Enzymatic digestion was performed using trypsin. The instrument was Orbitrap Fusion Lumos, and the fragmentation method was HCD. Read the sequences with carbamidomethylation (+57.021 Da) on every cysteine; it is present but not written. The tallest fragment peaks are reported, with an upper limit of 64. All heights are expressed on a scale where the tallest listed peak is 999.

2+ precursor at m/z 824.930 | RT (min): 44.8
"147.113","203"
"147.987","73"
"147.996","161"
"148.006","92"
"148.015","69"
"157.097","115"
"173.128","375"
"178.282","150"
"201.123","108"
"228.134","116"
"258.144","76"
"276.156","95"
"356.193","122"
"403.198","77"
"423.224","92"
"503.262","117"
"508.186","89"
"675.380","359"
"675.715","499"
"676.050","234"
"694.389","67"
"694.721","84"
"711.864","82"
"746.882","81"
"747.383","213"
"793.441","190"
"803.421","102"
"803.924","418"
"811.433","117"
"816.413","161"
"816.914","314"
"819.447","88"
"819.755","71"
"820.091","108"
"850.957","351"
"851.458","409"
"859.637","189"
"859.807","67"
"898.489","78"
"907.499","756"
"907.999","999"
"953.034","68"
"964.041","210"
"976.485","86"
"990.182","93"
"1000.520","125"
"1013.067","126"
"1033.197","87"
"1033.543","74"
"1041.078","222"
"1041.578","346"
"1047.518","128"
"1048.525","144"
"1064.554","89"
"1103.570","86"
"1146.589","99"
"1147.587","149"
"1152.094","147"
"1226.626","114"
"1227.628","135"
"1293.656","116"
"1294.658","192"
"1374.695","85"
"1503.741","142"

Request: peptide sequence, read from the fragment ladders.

The precursor ion at m/z 824.930 carries charge 2+, so its neutral mass is 1647.845 Da.

y series, C-terminal end first, starting from the mass of water plus a proton (19.018):
y1 147.113: +128.095 = K
y2 276.156: +129.043 = E
y3 423.224: +147.068 = F
y(n) 976.485: +553.261 = a gap of unknown composition
y(n) 1047.518: +71.033 = A
y(n) 1146.589: +99.071 = V
y(n) 1293.656: +147.067 = F
MH+ - last y ion: 355.20 = a gap of unknown composition

b series, read from the N-terminus, beginning at a proton (1.007):
b(n) 157.097: +156.090 = perhaps R, or G + V (order unknown)
b(n) 228.134: +71.037 = A
b(n) 356.193: +128.059 = Q
b(n) 503.262: +147.069 = F
b(n) 1226.626: +723.364 = a gap of unknown composition
What remains between the final b ion and the whole peptide (MH+, less water)? 404.22 = a gap of unknown composition

Together the steps give {156.090}AQFVA{553.261}FEK, with each open stretch written as its mass.

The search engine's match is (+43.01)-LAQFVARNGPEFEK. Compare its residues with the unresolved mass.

156.090: (+43.01)-L, 156.090 by calculation
553.261: RNGPE, 553.261 by calculation
Whole peptide: calculated 1647.837 Da, measured 1647.845.

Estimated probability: 85%
Peak annotations:
147.113 y1 +K
276.156 y2 +E
423.224 y3 +F
976.485 y8
1047.518 y9 +A
1146.589 y10 +V
1293.656 y11 +F
746.882 y13²⁺ +AQ
157.097 b1 +(+43.01)-L
228.134 b2 +A
356.193 b3 +Q
503.262 b4 +F
1226.626 b11
258.144 y2-H2O
816.413 parent-NH3²⁺
816.914 parent-NH3²⁺ isotope
1048.525 y9 isotope
1227.628 b11 isotope